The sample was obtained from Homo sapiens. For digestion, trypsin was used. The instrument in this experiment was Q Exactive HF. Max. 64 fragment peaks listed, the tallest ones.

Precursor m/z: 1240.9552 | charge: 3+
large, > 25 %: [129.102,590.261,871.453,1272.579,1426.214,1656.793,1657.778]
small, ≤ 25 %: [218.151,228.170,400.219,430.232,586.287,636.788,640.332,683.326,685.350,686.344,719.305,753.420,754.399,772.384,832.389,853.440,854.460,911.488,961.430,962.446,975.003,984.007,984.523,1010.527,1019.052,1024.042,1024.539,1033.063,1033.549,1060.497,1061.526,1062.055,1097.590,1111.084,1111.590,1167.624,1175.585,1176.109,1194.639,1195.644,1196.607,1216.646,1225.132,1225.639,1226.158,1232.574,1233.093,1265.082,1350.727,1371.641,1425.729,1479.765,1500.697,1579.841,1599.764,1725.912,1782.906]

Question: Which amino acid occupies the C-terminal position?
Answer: That is lysine (K).

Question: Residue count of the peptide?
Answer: A total of 36 residues.

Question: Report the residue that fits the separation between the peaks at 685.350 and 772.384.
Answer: A gap of 87.034 fits serine (S), residue mass 87.032.

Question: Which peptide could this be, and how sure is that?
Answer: VKGDADVSVPKLEGDLTGPSVGVEVPDVELEC(cam)PDAK
Assignment confidence: 98%
Runners-up: -

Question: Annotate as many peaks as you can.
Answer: 218.151 is y2 +AK; 430.232 is y4 +PD; 590.261 is y5 +C(cam); 719.305 is y6 +E; 832.389 is y7 +L; 961.430 is y8 +E; 1060.497 is y9 +V; 1272.579 is y11 +PD; 636.788 is y11++; 1371.641 is y12 +V; 1500.697 is y13 +E; 1599.764 is y14 +V; 1656.793 is y15 +G; 1425.729 is y27++; 228.170 is b2 +VK; 400.219 is b4 +GD; 586.287 is b6 +AD; 685.350 is b7 +V; 772.384 is b8 +S; 871.453 is b9 +V; 1033.063 is b21++; 1111.084 is b23++ +GV; 1225.132 is b25++ +EV; 129.102 is y1-H2O; 853.440 is b9-H2O; 854.460 is b17-NH3++; 975.003 is b20-NH3++; 1024.042 is b21-H2O++; 1024.539 is b21-NH3++; 1216.646 is b25-NH3++; 640.332 is int. PKLEGD; 683.326 is int. PDVELE; 1111.590 is b23++ M+1; 1225.639 is b25++ M+1